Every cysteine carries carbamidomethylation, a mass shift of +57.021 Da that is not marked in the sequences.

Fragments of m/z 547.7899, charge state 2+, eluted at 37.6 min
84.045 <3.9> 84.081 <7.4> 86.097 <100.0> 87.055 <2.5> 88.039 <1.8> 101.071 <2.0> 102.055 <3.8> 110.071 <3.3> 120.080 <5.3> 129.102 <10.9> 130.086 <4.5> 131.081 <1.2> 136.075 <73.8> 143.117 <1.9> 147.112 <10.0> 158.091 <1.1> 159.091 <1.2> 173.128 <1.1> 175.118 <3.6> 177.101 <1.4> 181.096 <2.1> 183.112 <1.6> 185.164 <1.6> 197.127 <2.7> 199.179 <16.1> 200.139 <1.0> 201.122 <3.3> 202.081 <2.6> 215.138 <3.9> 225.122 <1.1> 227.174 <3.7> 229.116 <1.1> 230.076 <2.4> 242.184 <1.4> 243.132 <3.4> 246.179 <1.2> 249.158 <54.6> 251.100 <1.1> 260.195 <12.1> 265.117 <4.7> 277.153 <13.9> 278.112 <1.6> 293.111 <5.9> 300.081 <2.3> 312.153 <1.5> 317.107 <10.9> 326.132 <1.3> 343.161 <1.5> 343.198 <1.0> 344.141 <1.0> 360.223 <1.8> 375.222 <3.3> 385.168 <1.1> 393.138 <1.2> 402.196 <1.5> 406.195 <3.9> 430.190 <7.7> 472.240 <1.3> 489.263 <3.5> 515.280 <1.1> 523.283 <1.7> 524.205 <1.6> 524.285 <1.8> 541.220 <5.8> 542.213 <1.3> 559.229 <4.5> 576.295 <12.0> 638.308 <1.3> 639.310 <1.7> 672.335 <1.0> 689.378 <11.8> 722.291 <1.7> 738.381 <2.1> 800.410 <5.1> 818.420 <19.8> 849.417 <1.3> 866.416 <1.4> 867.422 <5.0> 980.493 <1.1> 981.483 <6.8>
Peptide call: LYELSNDIK (confidence 99%)
Modified residues: none; Molecular formula: C49H79N11O17; Calculated mass: 1093.5655 Da; Protein match: Proteasome subunit beta (PHATRDRAFT_19341, B7FVS5); Residues: 66-74; Residues whose order the peaks leave open: none
Peak labels: imm E-H2O = 84.045, imm K-NH3 = 84.081, imm L/I = 86.097, imm N = 87.055, imm D = 88.039, imm E = 102.055, y1-H2O+ = 129.102, y1-NH3+ = 130.086, imm Y = 136.075, y1+ = 147.112, int(LS-CO) = 173.128, int(LS-H2O) = 183.112, int(LS) = 201.122, int(SN) = 202.081, int(EL-CO) = 215.138, int(EL-H2O) = 225.122, int(DI) = 229.116, int(ND) = 230.076, y2-H2O+ = 242.184, int(EL) = 243.132, a2+ = 249.158, y2+ = 260.195, int(YE-CO) = 265.117, b2+ = 277.153, int(YE) = 293.111, int(SND) = 317.107, int(NDI) = 343.161, y3+ = 375.222, b3+ = 406.195, int(LSND) = 430.190, y4-NH3+ = 472.240, y4+ = 489.263, y5+ = 576.295, y6+ = 689.378, y7-H2O+ = 800.410, y7+ = 818.420, y8+ = 981.483
Probably mixed in: IIEVDYNVK (2+, m/z 546.80): b2+ = 227.174, y2+ = 246.179, y3+ = 360.223, y4+ = 523.283, y5+ = 638.308, y7+ = 866.416

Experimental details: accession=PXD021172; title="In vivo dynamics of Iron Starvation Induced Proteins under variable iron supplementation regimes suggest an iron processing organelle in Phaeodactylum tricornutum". Organism: Phaeodactylum tricornutum. Conditions of this sample: material: cells. Proteins were cut into peptides with trypsin. Data acquired on Q Exactive Plus.